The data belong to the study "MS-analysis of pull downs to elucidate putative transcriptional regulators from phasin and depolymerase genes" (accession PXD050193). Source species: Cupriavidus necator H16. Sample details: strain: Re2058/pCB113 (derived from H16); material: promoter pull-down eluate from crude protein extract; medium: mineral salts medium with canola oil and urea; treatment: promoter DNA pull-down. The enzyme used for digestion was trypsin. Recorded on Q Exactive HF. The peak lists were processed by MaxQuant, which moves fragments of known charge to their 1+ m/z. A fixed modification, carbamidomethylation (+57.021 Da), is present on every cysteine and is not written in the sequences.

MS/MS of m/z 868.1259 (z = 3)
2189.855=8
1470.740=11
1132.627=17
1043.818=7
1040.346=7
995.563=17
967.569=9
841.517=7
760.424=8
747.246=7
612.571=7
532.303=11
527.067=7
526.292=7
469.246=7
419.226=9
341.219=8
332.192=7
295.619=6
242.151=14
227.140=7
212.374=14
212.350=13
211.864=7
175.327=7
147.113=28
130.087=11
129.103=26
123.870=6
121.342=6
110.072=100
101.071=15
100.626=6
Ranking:
  DRFLPVGPLHPENEQLIDISGQK - fairly high, 90%
Monoisotopic mass: 2601.3551 Da
Precursor mass error: +0.3 ppm
Backbone bonds with an ion: 7 of 22
Taxon: Cupriavidus necator
Labelled peaks: 101.071 -> imm. Q | 110.072 -> imm. H | 129.103 -> y1-H2O | 130.087 -> y1-NH3 | 147.113 -> y1 | 242.151 -> int QL | 332.192 -> y3 | 419.226 -> y4 | 532.303 -> y5 | 760.424 -> y7 | 967.569 -> a9 | 995.563 -> b9 | 1132.627 -> b10 | 1470.740 -> y13